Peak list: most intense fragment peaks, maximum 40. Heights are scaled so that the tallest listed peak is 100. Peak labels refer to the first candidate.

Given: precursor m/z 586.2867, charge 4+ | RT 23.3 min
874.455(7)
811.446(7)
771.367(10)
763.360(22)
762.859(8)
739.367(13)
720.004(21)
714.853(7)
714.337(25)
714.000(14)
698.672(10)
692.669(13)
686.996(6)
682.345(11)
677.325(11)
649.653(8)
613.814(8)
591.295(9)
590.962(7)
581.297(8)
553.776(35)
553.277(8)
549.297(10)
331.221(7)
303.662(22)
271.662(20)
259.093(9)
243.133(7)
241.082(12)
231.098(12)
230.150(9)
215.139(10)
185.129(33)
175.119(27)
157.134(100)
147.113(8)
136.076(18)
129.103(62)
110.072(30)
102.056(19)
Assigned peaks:
175.12 y1
303.66 y4²⁺
581.30 y9²⁺
771.37 y12²⁺
590.96 y14³⁺
720.00 y17³⁺
185.13 b2
271.66 y4-CH4SO²⁺
549.30 y9-CH4SO²⁺
739.37 y12-CH4SO²⁺
762.86 y12-NH3²⁺
157.13 a2
215.14 int. LE-CO
230.15 int. TK
231.10 int. ET
241.08 int. EE-H2O
243.13 int. LE
259.09 int. EE
102.06 imm E
110.07 imm H
591.30 y14³⁺ 13C
Sequence: ALEEETKNHEAQIQDM(+15.99)RQR, probability 90%
Calculated monoisotopic mass: 2341.1081 Da
Error: +4.1 ppm
Share of listed intensity explained: 58%
Cleavages seen: 6 of 18
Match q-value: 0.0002
From protein: Myosin-10 (MYH10, P35580)
Protein positions: 1182-1200
Measured neutral mass: 2341.118 Da

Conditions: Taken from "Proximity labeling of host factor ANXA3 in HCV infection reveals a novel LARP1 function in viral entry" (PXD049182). Sample conditions: organism: Homo sapiens; hepatitis C virus; strain: Huh7.5; material: cell lysate streptavidin pull-down; extract: biotinylated proteins, streptavidin enrichment, in-gel trypsin digest. The peptides come from proteins digested with trypsin. Fragment spectra were generated by HCD and measured on Q Exactive.